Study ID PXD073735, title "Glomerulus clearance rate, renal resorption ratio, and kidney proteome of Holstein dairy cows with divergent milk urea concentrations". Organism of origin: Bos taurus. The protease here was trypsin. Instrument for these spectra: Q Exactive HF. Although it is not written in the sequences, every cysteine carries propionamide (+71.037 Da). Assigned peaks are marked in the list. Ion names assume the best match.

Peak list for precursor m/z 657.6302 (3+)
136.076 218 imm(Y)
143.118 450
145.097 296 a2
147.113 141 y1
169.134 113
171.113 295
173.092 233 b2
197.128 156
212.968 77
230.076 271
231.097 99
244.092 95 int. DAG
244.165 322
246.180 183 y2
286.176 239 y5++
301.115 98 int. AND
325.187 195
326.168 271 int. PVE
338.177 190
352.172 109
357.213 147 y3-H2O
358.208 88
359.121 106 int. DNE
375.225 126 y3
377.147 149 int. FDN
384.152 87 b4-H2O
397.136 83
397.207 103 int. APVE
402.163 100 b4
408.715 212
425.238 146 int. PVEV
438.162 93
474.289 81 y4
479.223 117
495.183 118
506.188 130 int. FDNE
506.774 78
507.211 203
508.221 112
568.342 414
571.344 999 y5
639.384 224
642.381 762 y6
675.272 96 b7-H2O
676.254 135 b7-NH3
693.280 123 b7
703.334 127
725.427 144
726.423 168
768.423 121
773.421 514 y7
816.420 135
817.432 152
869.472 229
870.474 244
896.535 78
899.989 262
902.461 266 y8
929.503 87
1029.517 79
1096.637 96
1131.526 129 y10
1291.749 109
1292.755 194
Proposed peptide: TANDAGYFDNEMAPVEVK
Assignment confidence: 0.99
Modifications: none | Theoretical neutral mass: 1969.8728 Da | Share of listed intensity explained: 49% | Protein: 3-ketoacyl-CoA thiolase, mitochondrial (ACAA2, Q3T0R7) | Protein positions: 192-209 | Measured neutral mass: 1969.869 Da | Order not fixed by the main ion series: T1-A2, N3-D4, A5-Y7, D9-N10